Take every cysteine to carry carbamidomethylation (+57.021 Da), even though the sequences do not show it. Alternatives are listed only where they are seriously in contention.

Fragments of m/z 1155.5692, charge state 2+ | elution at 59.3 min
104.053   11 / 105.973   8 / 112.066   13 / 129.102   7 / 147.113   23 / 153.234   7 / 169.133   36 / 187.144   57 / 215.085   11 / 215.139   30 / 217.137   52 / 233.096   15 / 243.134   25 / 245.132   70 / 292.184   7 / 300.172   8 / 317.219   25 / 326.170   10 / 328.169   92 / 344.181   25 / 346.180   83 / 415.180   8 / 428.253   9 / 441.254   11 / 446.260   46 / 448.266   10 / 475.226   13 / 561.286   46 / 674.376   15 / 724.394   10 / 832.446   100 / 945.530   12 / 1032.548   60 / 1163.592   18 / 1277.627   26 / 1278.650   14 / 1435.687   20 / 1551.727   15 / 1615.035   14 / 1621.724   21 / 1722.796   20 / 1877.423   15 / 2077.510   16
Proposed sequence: IMTIETADSANMSIGTIDEGLK
P(correct): 99%
Modified residues: none
Molecular formula: C96H164N24O37S2
Precursor mass error: +4.7 ppm
Intensity explained: 82%
Bonds covered: 14 of 21
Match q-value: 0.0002
From protein: Flagellin (TPE_2205, S6A8Z3)
Location: 181-202
Precursor neutral mass: 2309.124 Da
Order not fixed by the main ion series: I1-M2, I4-E5, T6-D8, S9-A10, G15-T16, G20-L21
Annotation:
| m/z | ion |
|---|---|
| 147.113 | y1 |
| 317.219 | y3 |
| 446.260 | y4 |
| 561.286 | y5 |
| 674.376 | y6 |
| 832.446 | y8 |
| 945.530 | y9 |
| 1032.548 | y10 |
| 1163.592 | y11 |
| 1277.627 | y12 |
| 1435.687 | y14 |
| 1722.796 | y17 |
| 245.132 | b2 |
| 346.180 | b3 |
| 129.102 | y1-18 |
| 428.253 | y4-18 |
| 328.169 | b3-18 |
| 441.254 | b4-18 |
| 217.137 | a2 |
| 187.144 | internal TI-28 |
| 215.085 | internal MT-18 |
| 215.139 | internal TI |
| 233.096 | internal MT |
| 243.134 | internal IE |
| 326.170 | internal TIE-18 |
| 344.181 | internal TIE |
| 415.180 | internal IDEG |
| 104.053 | Imm-M |

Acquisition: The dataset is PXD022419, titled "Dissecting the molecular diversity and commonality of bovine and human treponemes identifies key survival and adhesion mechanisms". Experimental condition: organism: Treponema pedis; material: cell pellet. Digestion was done with trypsin. The measurements were made on Q Exactive.